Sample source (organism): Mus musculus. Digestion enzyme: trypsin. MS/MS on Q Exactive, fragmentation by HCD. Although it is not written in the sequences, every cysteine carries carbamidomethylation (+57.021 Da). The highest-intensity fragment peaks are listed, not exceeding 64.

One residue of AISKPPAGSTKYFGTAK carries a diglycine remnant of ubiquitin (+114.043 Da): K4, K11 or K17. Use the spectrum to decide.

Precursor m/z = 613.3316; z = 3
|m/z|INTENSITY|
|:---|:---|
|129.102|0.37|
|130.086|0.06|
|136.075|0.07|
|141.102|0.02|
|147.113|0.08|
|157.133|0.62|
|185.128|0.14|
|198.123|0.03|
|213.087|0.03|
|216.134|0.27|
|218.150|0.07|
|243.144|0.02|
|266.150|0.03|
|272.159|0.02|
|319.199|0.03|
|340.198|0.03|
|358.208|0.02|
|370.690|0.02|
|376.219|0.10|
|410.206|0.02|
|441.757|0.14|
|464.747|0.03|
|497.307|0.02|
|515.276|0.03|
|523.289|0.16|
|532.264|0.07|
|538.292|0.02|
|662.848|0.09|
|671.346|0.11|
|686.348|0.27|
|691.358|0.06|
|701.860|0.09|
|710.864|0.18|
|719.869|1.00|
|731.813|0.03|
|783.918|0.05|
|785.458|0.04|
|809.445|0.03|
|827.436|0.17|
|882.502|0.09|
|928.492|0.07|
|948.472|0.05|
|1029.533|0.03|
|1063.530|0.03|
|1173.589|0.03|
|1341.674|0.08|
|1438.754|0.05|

y4 at 376.219, y5 at 523.289 and y6 at 686.348 will fit K11 but will not fit K17. Localization to K11 is in line with y12(2+) at 671.346, y13(2+) at 719.869 and y12 at 1341.674; localization to K4 is not. K11 carries the modification: AISKPPAGSTK(+114.04)YFGTAK.

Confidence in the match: 0.99
Assigned peaks:
- y13(2+), 719.869
- a2, 157.133
- y1-H2O, 129.102
- y6, 686.348
- int. SK, 216.134
- y13-H2O(2+), 710.864
- y15(2+), 827.436
- y5, 523.289
- b2, 185.128
- y12(2+), 671.346
- y4, 376.219
- y1, 147.113
- y12, 1341.674
- imm(Y), 136.075
- y7, 928.492
- y2, 218.150
- y1-NH3, 130.086
- y14(2+), 783.918
- y13, 1438.754
- int. SK-H2O, 198.123
- int. PPA, 266.150
- y8(2+), 515.276
- y8, 1029.533
- y7(2+), 464.747
- y10, 1173.589
- b9, 809.445
- y3, 319.199
- b5, 497.307
- y4-H2O, 358.208
- b3, 272.159
- int. PPAGS, 410.206